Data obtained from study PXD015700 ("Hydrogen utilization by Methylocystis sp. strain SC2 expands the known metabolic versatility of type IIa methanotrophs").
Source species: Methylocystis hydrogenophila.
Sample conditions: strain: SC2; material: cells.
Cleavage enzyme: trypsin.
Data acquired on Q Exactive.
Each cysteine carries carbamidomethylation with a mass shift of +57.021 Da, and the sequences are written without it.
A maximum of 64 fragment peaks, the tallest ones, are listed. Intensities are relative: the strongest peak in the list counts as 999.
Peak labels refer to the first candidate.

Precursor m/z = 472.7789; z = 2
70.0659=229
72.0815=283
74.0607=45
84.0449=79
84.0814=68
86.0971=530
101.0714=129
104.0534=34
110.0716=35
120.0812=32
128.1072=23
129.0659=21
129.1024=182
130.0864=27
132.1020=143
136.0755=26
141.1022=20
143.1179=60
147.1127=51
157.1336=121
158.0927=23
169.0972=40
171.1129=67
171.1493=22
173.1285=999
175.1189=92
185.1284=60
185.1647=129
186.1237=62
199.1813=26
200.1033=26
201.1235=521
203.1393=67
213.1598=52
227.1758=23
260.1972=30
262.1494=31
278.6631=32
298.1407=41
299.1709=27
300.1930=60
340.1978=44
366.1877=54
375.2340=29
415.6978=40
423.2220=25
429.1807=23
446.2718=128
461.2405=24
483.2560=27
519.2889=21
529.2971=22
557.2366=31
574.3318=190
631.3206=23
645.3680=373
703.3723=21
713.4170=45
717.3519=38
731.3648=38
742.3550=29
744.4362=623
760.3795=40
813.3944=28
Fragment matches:
y1	175.1189
y2	262.1494
y3	375.2340
y4	446.2718
y5	574.3318
y6	645.3680
y7	744.4362
b2	201.1235
b3	300.1930
y1-NH3	158.0927
y5-H2O 2+	278.6631
a1	74.0607
a2	173.1285
int. VA-CO	143.1179
int. AL-CO	157.1336
int. VA	171.1129
int. AL	185.1284
int. AQ	200.1033
int. VAQ	299.1709
imm. V	72.0815
imm. Q-NH3	84.0449
imm. L/I	86.0971
imm. Q	101.0714
Proposed sequence: TVVAQALSR (very high, 99%)
Modified residues: none
Formula: C40H73N13O13
Calculated mass: 943.5451 Da
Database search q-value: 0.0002
Neutral mass: 943.543 Da
Order not fixed by the main ion series: T1-V2